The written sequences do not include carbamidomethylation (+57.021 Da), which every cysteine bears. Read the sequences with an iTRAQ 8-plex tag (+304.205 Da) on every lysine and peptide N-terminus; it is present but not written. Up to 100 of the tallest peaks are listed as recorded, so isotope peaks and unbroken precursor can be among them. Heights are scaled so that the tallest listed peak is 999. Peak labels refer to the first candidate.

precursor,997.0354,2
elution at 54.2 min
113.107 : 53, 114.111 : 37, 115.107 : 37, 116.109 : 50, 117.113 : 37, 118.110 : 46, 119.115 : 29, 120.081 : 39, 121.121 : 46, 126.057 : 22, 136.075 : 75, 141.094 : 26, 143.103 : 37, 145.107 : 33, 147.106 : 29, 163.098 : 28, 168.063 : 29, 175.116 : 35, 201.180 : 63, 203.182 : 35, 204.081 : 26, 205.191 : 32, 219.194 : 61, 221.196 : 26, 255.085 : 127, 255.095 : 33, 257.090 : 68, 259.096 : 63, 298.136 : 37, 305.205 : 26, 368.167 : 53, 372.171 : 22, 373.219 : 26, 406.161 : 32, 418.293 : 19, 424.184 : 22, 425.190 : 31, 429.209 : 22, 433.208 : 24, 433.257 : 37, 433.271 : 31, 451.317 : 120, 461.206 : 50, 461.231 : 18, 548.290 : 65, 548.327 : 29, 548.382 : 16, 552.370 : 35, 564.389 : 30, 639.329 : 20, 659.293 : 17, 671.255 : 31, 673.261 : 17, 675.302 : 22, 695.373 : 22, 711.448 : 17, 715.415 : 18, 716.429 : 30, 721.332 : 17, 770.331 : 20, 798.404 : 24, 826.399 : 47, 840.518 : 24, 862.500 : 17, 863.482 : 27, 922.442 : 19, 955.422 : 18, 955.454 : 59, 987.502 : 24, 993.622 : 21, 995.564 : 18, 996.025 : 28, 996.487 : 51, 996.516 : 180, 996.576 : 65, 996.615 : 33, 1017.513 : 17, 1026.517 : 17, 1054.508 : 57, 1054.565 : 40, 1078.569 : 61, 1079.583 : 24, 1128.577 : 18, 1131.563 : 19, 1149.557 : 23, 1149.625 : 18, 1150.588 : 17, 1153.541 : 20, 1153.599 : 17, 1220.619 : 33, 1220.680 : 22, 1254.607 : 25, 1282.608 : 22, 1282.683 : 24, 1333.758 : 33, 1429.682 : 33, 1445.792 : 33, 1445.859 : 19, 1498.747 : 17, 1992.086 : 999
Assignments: 451.32 (y1), 840.52 (y4), 1445.79 (y9), 433.27 (b1), 548.29 (b2), 695.37 (b3), 826.40 (b4), 955.45 (b5), 1054.51 (b6), 1153.60 (b7), 1282.61 (b8), 1429.68 (b9), 1026.52 (a6), 113.11 (tag reporter), 114.11 (tag reporter), 115.11 (tag reporter), 116.11 (tag reporter), 117.11 (tag reporter), 118.11 (tag reporter), 119.12 (tag reporter), 121.12 (tag reporter)
Sequences that fit:
- QDFMEVVEFLK (highly likely, 90%)
Modified residues: only the fixed ones
Chemical formula: C78[13C]14H145N19[15N]2O25S
Precursor mass error: -14.5 ppm
Matched intensity: 20%
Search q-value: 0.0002

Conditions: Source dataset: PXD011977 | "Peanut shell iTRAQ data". This sample is of Arachis hypogaea origin. The proteins had been digested by trypsin. Analysis was carried out on TripleTOF 5600.